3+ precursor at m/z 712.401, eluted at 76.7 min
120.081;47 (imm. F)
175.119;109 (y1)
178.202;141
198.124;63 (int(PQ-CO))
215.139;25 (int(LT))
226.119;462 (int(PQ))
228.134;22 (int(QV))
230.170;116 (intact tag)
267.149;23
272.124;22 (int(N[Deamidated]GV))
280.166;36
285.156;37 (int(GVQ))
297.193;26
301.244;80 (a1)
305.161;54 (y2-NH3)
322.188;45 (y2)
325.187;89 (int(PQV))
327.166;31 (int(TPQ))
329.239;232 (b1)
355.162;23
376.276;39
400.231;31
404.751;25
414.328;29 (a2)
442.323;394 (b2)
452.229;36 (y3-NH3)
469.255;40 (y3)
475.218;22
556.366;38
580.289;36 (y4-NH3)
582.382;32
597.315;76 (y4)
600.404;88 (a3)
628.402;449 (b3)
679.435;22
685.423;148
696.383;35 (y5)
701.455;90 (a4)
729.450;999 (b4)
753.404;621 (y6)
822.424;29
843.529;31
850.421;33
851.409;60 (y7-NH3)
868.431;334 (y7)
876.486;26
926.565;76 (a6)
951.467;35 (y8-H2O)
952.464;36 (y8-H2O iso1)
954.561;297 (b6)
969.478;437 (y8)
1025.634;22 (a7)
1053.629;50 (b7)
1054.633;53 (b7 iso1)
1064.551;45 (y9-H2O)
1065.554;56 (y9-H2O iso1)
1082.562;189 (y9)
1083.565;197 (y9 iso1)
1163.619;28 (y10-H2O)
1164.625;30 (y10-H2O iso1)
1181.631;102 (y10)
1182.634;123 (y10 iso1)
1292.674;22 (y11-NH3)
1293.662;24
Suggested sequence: [TMT6plex]-VLWTPQVLTN[Deamidated]GVQFFR - 99%
Modified residues: a TMT 6/10/11-plex tag on the N-terminus and deamidation on N10; Formula: C99[13C]4H156N23[15N]O25; Calculated monoisotopic mass: 2134.1778 Da; Intensity explained: 90%; Bonds covered: 14 of 15; Protein match: Galactose mutarotase (Galm, Q8K157); Position in protein: 116-131; Observed mass: 2134.181 Da; Residues the ladder does not order: P5-Q6

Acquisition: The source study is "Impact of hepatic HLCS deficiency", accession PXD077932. The sample was obtained from Mus musculus. Experimental condition: run type: fraction series; material: liver; genotype: Hlcs floxed; time: 24 h fasted; tmt mix: eGFP-injected control and iCre-injected Hlcs liver knockout; fraction: 12. Enzyme: trypsin. Measured on Orbitrap Fusion Lumos (HCD).